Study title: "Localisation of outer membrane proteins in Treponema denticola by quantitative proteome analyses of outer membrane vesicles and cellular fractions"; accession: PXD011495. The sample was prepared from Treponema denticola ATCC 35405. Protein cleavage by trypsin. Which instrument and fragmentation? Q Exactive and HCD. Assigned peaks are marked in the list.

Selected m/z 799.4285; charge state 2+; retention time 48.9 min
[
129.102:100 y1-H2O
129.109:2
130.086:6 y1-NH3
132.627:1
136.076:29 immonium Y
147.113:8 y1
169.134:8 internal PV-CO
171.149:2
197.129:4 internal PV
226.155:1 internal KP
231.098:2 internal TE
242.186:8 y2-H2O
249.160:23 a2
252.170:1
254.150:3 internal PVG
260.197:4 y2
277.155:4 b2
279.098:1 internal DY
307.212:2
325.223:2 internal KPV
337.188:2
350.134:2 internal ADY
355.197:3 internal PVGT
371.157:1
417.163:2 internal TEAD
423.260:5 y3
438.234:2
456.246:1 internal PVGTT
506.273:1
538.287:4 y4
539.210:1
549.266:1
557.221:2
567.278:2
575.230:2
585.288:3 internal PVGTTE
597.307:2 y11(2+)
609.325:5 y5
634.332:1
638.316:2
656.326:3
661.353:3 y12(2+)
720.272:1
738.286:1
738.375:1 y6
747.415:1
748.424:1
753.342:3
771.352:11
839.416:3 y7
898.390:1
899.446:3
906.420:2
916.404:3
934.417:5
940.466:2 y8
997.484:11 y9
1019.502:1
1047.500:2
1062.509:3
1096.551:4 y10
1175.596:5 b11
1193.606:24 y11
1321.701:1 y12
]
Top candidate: YLKPVGTTEADYIK
Certainty: 99%
Molecular formula: C74H116N16O23; Theoretical neutral mass: 1596.8399 Da; Precursor error: +1.6 ppm; Intensity explained: 81%; Cleavages seen: 12 of 13; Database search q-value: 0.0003; Organism: Treponema denticola; Measured neutral mass: 1596.842 Da; Residues the ladder does not order: Y1-L2